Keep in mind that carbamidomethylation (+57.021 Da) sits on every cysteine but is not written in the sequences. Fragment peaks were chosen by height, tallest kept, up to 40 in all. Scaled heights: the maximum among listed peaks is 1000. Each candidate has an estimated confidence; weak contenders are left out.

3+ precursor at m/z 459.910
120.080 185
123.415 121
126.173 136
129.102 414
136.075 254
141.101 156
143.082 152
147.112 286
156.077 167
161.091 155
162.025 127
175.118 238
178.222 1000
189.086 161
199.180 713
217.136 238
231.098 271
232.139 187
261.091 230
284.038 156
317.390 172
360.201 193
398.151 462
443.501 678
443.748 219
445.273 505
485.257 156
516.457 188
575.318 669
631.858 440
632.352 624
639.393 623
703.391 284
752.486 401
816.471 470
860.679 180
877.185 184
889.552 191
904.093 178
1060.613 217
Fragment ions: 175.12 (y1 +R) | 232.14 (y2 +G) | 360.20 (y3 +Q) | 703.39 (y5 +TK(+114.04)) | 816.47 (y6 +L) | 1060.61 (y8 +MI) | 189.09 (b2 +ST) | 161.09 (a2)
Best match: STEMILTK(+114.04)QGR [99%]
Formula: C56H100N18O20S
Cleavages seen: 7 of 10
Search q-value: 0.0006
Protein match: MAX gene-associated protein (MGA, Q8IWI9)
Protein positions: 92-102
Neutral mass: 1376.708 Da

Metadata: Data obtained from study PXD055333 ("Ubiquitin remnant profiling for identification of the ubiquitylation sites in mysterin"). Sample: Homo sapiens. Recorded for this sample: strain: HEK293T; material: cells; genotype: mysterin RING finger mutant (H4014N) overexpression; extract: K-ε-GG ubiquitin remnant peptide enrichment. Digested with trypsin. Fragmentation: HCD; instrument: Orbitrap Fusion Lumos.